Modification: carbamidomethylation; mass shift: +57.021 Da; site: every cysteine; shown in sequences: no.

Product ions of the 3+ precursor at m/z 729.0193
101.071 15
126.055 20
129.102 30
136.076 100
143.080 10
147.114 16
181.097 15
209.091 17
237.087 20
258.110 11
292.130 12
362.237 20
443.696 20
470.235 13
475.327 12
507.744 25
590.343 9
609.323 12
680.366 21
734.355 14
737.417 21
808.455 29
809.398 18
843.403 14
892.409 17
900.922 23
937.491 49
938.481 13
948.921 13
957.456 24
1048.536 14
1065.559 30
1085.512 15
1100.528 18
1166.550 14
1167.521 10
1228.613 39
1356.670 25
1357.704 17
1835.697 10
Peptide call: [+42.0106]-QTIDNSQGAYQEAFDISKK, very strong, 99%
Chemical formula: C94H145N25O35 | Calculated monoisotopic mass: 2184.0335 Da | Error: +1.2 ppm | Organism: Homo sapiens | Precursor neutral mass: 2184.036 Da | Order taken from the database: Q1-T2, N5-Q7, G8-A9, S17-K18
Fragment matches:
mz,ion
101.07,imm. Q
129.10,y_1-H2O
136.08,imm. Y
143.08,a_1
147.11,y_1
292.13,YQ internal
362.24,y_3
475.33,y_4
590.34,y_5
734.36,y_13-NH3^2+
737.42,y_6
808.46,y_7
843.40,y_15^2+
892.41,y_16-NH3^2+
900.92,y_16^2+
937.49,y_8
957.46,y_17^2+
1048.54,y_9-NH3
1065.56,y_9
1228.61,y_10
1356.67,y_12

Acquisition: The specimen is from Homo sapiens. enzyme=trypsin. Note that fragmentation was by HCD.